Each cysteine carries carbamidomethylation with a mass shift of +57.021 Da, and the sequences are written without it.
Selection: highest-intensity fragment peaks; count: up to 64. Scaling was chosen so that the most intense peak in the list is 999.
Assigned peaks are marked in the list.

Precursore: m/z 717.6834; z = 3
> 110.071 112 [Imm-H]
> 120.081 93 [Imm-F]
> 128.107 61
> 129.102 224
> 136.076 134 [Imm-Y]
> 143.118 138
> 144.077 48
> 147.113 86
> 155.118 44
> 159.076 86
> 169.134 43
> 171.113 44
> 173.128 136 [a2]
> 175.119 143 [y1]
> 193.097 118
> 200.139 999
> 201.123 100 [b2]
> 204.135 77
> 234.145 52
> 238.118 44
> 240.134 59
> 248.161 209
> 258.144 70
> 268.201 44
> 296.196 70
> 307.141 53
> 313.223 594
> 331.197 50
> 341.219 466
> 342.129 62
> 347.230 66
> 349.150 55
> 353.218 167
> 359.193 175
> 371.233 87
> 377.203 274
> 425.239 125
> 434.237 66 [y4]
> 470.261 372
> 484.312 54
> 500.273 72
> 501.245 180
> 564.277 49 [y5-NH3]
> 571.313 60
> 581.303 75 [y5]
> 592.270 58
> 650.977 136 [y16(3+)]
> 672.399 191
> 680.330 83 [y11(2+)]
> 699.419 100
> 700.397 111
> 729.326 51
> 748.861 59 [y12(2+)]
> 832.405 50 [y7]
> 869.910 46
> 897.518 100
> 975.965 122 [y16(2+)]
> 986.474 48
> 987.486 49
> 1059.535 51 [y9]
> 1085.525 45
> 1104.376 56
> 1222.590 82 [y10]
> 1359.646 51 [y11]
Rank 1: VTPDELHHYVQNHFTSAR
Estimated confidence: 0.99
Modified residues: none
Chemical formula: C95H139N29O29
Monoisotopic mass: 2150.0293 Da
Explained intensity: 20%
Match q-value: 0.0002
Observed mass: 2150.028 Da
Residues whose order the peaks leave open: V1-T2, P3-L6, V10-Q11, N12-H13, T15-A17

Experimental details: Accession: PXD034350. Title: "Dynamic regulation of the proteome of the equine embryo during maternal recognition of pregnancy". Origin (species): Equus caballus. Experimental condition: material: embryo (conceptus). The protease here was trypsin. The instrument was Q Exactive HF, and the fragmentation method was HCD.